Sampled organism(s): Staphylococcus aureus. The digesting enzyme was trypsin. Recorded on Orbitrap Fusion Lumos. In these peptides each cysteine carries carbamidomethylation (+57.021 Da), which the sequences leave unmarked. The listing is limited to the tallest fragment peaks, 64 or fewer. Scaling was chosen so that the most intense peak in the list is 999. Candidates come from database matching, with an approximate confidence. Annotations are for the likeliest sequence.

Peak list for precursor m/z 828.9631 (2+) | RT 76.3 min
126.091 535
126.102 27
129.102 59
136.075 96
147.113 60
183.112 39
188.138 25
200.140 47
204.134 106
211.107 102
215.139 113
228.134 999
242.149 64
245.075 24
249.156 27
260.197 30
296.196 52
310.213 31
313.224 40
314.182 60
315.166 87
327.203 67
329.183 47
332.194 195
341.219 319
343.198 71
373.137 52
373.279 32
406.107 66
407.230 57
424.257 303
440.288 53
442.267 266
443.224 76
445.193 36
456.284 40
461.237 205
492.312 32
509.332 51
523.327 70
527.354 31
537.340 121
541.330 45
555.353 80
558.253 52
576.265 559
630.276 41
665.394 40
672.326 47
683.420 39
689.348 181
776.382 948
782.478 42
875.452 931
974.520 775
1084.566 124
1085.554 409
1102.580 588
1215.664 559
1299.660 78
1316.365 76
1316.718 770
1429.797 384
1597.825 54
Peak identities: 147.113 (y1 +K) | 204.134 (y2 +G) | 332.194 (y3 +Q) | 461.237 (y4 +E) | 576.265 (y5 +D) | 689.348 (y6 +I) | 776.382 (y7 +S) | 875.452 (y8 +V) | 974.520 (y9 +V) | 1102.580 (y10 +Q) | 1215.664 (y11 +L) | 1316.718 (y12 +T) | 1429.797 (y13 +L) | 228.134 (b2 +GK[Acetyl]) | 341.219 (b3 +L) | 442.267 (b4 +T) | 555.353 (b5 +L) | 782.478 (b7 +QV) | 541.330 (b10^2+ +VSI) | 129.102 (y1-H2O) | 314.182 (y3-H2O) | 315.166 (y3-NH3) | 443.224 (y4-H2O) | 558.253 (y5-H2O) | 672.326 (y6-NH3) | 1084.566 (y10-H2O) | 1085.554 (y10-NH3) | 211.107 (b2-NH3) | 424.257 (b4-H2O) | 537.340 (b5-H2O) | 665.394 (b6-H2O) | 200.140 (a2) | 313.224 (a3) | 527.354 (a5) | 215.139 (int(LT)) | 242.149 (int(LQ)) | 327.203 (int(QVV)) | 343.198 (int(TLQ)) | 373.137 (int(DEQ)) | 440.288 (int(LQVV)) | 445.193 (int(SIDE)) | 456.284 (int(LTLQ)) | 126.091 (imm. K(ac)-NH3)
Best hit: GK[Acetyl]LTLQVVSIDEQGK
Assignment confidence: fairly confident
Chemical formula: C72H125N19O25 | Calculated monoisotopic mass: 1655.9094 Da | Matched intensity: 91% | Backbone bonds with an ion: 13 of 14